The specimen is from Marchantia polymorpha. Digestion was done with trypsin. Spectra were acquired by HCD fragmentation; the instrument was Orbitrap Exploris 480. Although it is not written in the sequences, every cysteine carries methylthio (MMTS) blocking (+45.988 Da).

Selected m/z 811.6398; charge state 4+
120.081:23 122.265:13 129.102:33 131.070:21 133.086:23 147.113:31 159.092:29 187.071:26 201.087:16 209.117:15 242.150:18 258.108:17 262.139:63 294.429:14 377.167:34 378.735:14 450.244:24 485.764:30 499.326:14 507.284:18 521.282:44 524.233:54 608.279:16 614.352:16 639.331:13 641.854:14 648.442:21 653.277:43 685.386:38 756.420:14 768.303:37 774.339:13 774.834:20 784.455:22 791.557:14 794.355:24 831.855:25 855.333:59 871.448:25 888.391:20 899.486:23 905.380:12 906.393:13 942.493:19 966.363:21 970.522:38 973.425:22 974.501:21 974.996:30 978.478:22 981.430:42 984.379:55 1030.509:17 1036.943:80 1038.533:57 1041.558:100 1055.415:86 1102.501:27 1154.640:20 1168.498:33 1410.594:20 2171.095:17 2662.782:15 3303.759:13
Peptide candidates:
- KKIEDAVDAAIQWLDHNQLAESDEFDDK (99%)
Backbone bonds with an ion: 25 of 27
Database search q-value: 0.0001
Organism: Marchantia polymorpha
Measured neutral mass: 3242.530 Da
Order taken from the database: I3-E4
Explained peaks: 120.081: F immonium, 129.102: b2^2, 147.113: y1, 159.092: W immonium, 187.071: internal DA, 201.087: internal AE, 242.150: internal IQ, 258.108: internal DAA, 262.139: y2, 377.167: y3, 450.244: b8^2, 485.764: b9^2, 499.326: b4, 521.282: b10^2, 524.233: y4, 614.352: b5, 641.854: b12^2, 653.277: y5, 685.386: b6, 768.303: y6, 774.339: y13^2, 784.455: b7, 831.855: y14^2, 855.333: y7, 888.391: y15^2, 899.486: b8, 966.363: y8-18, 970.522: b9, 974.501: b17^2, 974.996: b17^2+i, 981.430: y16^2, 984.379: y8, 1036.943: y17-17^2, 1038.533: b18^2, 1041.558: b10, 1055.415: y9, 1154.640: b11, 1168.498: y10, 1410.594: y12